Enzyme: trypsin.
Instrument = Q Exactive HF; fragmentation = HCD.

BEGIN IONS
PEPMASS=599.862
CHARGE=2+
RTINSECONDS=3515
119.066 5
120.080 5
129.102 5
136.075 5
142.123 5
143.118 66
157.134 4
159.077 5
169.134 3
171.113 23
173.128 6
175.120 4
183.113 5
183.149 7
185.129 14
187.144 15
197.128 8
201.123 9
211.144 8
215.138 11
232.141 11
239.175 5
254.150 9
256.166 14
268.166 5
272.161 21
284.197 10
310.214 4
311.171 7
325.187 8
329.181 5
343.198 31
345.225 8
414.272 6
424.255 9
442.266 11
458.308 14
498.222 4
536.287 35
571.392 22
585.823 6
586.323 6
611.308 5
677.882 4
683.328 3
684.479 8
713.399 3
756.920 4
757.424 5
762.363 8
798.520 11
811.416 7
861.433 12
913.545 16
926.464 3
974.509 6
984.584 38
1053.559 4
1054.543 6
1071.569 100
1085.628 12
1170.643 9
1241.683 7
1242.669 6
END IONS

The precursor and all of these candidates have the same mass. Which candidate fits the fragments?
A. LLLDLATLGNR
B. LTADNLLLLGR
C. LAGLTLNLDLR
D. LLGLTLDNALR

B, i.e. LTADNLLLLGR.

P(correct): 99%
Assigned peaks:
mz,ion
175.12,y1
187.14,a2
197.13,b2-H2O
215.14,b2
232.14,y2
268.17,b3-H2O
345.23,y3
458.31,y4
498.22,b5-NH3
571.39,y5
611.31,b6-NH3
684.48,y6
798.52,y7
913.55,y8
984.58,y9
1085.63,y10
Likely co-fragmented peptide: GIISALAVPLVEEDKNK, charge 3, m/z 599.34; its peaks: b2 171.11, b3 284.20, b5 442.27, y6 762.36, y7 861.43, y8 974.51, y9 1071.57, y10 1170.64